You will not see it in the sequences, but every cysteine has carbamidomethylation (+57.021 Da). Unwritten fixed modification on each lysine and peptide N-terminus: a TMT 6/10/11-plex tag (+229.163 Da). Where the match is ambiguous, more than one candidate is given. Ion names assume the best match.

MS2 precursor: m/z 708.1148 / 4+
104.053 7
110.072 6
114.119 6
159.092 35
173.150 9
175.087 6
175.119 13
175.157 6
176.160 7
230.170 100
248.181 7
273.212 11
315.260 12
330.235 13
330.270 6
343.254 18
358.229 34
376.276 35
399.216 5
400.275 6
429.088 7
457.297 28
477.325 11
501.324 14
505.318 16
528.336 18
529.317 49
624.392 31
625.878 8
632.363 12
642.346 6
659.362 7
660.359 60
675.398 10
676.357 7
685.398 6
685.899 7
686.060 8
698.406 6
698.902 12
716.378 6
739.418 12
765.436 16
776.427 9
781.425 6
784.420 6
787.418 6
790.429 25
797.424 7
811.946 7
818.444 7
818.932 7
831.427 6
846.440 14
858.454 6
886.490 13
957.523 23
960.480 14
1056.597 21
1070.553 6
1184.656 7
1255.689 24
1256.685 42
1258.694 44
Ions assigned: {"376.28": "y1 +K", "505.32": "y2 +E", "765.44": "y4 +PY", "625.88": "y6++ +KQ", "784.42": "y9++ +SDD", "343.25": "b1 +L", "400.28": "b2 +G", "529.32": "b3 +E", "676.36": "b4 +M(ox)", "315.26": "a1", "501.32": "a3", "698.41": "int DKQP", "716.38": "int DDKQ", "104.05": "imm. M", "159.09": "imm. W", "230.17": "intact tag"}
Suggested sequence: LGEM(ox)WNNTASDDKQPYEK
Confidence: 0.85
Alternative assignments: LGEMW(ox)NNTASDDKQPYEK - 0.10
Modifications: oxidation on M4 | Formula: C115[13C]12H196N27[15N]3O40S | Calculated mass: 2828.4259 Da | Precursor error: +1.5 ppm | Bond coverage: 9 of 17 | Observed mass: 2828.430 Da | Order taken from the database: W5-A9, S10-D12, K13-Q14, P15-Y16

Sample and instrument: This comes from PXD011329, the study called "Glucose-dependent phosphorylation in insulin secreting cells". Organism of origin: Rattus norvegicus. Sample conditions: strain: INS-1E; material: cell lysate; medium: Krebs-Ringer bicarbonate HEPES buffer; multiplexed conditions: high glucose 16.7 mM and low glucose 2.5 mM at 5, 30 and 60 min. Proteins were proteolysed with trypsin. MS used: LTQ Orbitrap Elite.